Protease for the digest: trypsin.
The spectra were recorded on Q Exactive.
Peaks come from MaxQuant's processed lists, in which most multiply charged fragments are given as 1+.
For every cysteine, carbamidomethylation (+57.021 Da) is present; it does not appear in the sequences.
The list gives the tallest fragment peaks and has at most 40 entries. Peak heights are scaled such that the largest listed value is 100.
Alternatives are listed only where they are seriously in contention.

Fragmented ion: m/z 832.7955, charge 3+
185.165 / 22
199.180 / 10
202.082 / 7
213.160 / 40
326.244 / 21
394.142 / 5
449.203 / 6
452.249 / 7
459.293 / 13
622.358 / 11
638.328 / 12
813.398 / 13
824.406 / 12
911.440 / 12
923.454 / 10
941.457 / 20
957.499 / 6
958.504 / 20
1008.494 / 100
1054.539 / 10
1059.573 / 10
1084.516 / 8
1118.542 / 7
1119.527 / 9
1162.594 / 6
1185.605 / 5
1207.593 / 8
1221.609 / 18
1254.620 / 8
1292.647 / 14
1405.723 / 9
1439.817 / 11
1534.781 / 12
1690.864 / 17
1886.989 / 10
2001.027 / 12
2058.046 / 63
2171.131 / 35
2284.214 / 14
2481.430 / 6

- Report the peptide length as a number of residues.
  Residue count: 25.

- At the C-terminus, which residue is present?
  It is lysine (K).

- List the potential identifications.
  IVIIGGGPVGVELAGEIANDYPSKK
How sure: 0.99

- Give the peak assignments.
  * 2058.046 = y21
* 213.160 = b2
* 2171.131 = y22
* 185.165 = a2
* 326.244 = b3
* 1221.609 = y11
* 1690.864 = y16
* 2284.214 = y23
* 1292.647 = y12
* 459.293 = y4
* 1534.781 = y14
* 2001.027 = y20
* 622.358 = y5
* 1886.989 = y18
* 1405.723 = y13

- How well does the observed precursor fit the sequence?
  The m/z should be 832.7951 in theory, so the error is +0.5 ppm.

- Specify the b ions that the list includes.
  b2 and b3.

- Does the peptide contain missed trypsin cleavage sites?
  1: after K24.

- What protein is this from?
  Ferroptosis suppressor protein 1 (NEMVEDRAFT_v1g162458, A7RTD8), residues 145 to 169.